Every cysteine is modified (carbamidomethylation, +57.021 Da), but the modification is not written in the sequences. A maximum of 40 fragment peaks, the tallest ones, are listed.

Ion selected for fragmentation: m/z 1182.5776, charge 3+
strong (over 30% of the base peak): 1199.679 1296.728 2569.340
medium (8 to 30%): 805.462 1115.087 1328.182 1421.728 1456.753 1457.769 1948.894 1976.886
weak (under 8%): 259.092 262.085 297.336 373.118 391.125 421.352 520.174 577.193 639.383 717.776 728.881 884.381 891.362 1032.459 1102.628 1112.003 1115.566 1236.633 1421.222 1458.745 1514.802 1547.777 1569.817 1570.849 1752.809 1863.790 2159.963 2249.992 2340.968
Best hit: CTEEGKWSPELPVCAPIICPPPSIPTFATLR, carrying a sodium ion in place of a proton (+21.982 Da) at an undetermined site, low, 40%
Precursor neutral mass: 3544.711 Da
Labelled peaks:
259.09: int EE
262.09: b2
373.12: b3-H2O
391.13: b3
520.17: b4
577.19: b5
728.88: y13++
805.46: y7
891.36: b7
1102.63: y10
1199.68: y11
1296.73: y12
1328.18: y24++
1421.22: y25++
1456.75: y13
1457.77: y13 isotope
1569.82: y14
1863.79: b16
1948.89: a17
1976.89: b17
2249.99: b19

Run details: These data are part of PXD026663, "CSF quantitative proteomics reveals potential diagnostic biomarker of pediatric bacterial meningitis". The material is from Homo sapiens. The sample: material: cerebrospinal fluid. Digestion protease: trypsin. Acquisition instrument: Q Exactive. Peaks come from MaxQuant's processed lists, in which most multiply charged fragments are given as 1+.